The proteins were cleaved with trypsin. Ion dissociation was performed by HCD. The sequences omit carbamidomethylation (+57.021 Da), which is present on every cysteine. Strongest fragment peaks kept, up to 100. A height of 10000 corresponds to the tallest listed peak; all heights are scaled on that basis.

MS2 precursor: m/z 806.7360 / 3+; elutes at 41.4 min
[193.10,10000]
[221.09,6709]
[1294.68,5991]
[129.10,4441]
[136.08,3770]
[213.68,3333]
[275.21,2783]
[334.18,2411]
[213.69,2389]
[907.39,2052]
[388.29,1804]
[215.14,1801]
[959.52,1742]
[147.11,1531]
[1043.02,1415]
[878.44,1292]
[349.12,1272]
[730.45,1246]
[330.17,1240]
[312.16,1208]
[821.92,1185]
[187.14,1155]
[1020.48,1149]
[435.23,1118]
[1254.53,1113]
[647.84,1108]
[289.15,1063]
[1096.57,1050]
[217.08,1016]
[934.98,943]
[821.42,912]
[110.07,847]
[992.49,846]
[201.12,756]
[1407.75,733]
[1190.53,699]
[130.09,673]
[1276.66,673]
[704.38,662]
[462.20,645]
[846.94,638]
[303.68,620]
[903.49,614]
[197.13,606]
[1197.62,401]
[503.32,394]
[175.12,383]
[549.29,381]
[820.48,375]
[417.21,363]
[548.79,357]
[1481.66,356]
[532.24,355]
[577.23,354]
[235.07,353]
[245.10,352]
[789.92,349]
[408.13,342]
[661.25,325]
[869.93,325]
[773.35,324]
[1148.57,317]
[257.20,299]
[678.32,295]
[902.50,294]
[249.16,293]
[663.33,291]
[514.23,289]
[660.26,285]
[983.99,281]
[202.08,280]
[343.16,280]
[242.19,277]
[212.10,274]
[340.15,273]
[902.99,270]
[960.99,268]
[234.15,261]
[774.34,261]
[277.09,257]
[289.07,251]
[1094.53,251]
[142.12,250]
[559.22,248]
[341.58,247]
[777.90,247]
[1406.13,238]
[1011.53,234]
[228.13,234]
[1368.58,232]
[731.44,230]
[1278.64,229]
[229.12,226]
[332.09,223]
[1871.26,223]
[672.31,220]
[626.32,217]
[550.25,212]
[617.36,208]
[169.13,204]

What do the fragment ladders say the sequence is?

The neutral mass of the precursor (m/z 806.7360, 3+) is 2417.186 Da.

From a start of water plus a proton (19.018), the y ions read from the C-terminal end:
y1 147.11: +128.09 = K
y2 275.21: +128.10 = K
y3 388.29: +113.08 = L/I
y4 503.32: +115.03 = D
y5 617.36: +114.04 = N
y6 730.45: +113.09 = L/I
y8 902.50: +172.05 = tentatively D + G, order unknown
y9 959.52: +57.02 = G
y10 1096.57: +137.05 = H
y11 1197.62: +101.05 = T
y12 1294.68: +97.06 = P
y13 1407.75: +113.07 = L/I
The gap from the last y ion to the whole peptide (MH+) is 1010.44, which corresponds to a stretch of undetermined residues

b ladder as read from the N-terminus, with a proton (1.007) as the base:
b2 221.09: +220.08 = tentatively G + Y, order unknown
b3 334.18: +113.09 = L/I
b4 435.23: +101.05 = T
b5 550.25: +115.02 = D
b6 663.33: +113.08 = L/I

Given the precursor mass, the b ion at 663.33 and the y ion at 1407.75 break bonds that are 348.12 apart: a stretch of undetermined residues

These singly charged ions give only part of the sequence: [220.08]LTDL[348.12]LPTHG[172.05]LNDLKK. Each L may be isoleucine.

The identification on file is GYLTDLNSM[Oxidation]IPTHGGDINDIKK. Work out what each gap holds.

Gap 220.08 -> GY (220.085)
Gap 348.12 -> NSM[Oxidation] (348.110)
Gap 172.05 -> GD (172.048)
Total: 2417.190 Da calculated, 2417.186 Da from the precursor.

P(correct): 99%
Identified fragments:
147.11 y1
275.21 y2
388.29 y3
503.32 y4
617.36 y5
730.45 y6
902.50 y8
959.52 y9
1096.57 y10
548.79 y10++
1197.62 y11
1294.68 y12
647.84 y12++
1407.75 y13
704.38 y13++
777.90 y14++
821.42 y15++
878.44 y16++
934.98 y17++
992.49 y18++
1043.02 y19++
221.09 b2
334.18 b3
435.23 b4
550.25 b5
663.33 b6
129.10 y1-H2O
130.09 y1-NH3
257.20 y2-H2O
1276.66 y12-H2O
869.93 y16-NH3++
902.99 y17-CH4SO++
417.21 b4-H2O
532.24 b5-H2O
193.10 a2
187.14 internal LT-CO
197.13 internal LT-H2O
201.12 internal DL-CO
202.08 internal NS
215.14 internal LT
217.08 internal TD
228.13 internal LN
229.12 internal DL
235.07 internal SM[Oxidation]
242.19 internal IK
312.16 internal LTD-H2O
330.17 internal LTD
343.16 internal DLN
349.12 internal NSM[Oxidation]
462.20 internal LNSM[Oxidation]
110.07 Imm-H
136.08 Imm-Y
549.29 y10++ isotope
821.92 y15++ isotope